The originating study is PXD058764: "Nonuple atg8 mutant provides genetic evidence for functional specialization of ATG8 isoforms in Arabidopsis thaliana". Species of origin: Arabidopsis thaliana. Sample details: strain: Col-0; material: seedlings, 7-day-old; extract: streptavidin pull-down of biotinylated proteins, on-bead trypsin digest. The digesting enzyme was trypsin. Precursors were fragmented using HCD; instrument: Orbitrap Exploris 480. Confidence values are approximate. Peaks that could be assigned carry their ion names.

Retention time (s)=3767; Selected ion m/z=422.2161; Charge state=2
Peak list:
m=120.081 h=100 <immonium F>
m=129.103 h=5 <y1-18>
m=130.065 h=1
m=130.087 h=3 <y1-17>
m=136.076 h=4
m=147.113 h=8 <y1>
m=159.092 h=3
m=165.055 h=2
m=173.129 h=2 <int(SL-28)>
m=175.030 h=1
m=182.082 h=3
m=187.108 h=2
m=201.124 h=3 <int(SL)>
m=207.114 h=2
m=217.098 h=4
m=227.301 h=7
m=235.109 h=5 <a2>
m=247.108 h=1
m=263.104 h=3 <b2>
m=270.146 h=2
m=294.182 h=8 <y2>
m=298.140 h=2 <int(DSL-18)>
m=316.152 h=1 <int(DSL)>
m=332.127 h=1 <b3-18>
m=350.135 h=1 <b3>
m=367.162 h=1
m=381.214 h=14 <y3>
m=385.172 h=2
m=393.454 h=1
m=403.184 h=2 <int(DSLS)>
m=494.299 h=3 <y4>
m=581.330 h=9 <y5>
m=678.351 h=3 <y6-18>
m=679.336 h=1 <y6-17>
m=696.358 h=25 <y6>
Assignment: FDSLSFK - 99%
Modified residues: none | Chemical formula: C40H58N8O12 | Calculated monoisotopic mass: 842.4174 Da | Error: +0.3 ppm | Share of listed intensity explained: 85% | Bonds covered: 6 of 6 | Measured neutral mass: 842.418 Da | Stretches of unproven order: none